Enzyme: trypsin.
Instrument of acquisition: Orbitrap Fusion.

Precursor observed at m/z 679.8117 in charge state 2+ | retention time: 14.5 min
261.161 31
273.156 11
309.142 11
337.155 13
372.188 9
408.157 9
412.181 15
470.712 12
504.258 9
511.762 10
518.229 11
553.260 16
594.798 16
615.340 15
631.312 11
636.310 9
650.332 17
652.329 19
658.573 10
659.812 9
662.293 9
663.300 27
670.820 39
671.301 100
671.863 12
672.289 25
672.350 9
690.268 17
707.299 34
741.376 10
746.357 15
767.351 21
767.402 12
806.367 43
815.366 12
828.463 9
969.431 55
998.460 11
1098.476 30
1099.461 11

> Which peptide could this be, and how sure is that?
KGENYDVYENK
Probability correct: 99%

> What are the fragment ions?
372.188 [y3-H2O], 412.181 [b4-NH3], 553.260 [y4], 652.329 [y5], 671.301 [precursor-NH3++], 690.268 [b6-NH3], 707.299 [b6], 767.351 [y6], 806.367 [b7], 969.431 [b8], 1098.476 [b9]

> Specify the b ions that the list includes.
b6, b7, b8 and b9.

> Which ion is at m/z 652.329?
m/z: 652.329 | Ion: y5 | Description: the last 5 residues (VYENK), charge 1+

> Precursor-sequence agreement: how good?
Theoretical m/z = 679.8148, thus error = -4.5 ppm.

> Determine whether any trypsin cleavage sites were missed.
After K1; 1 in total.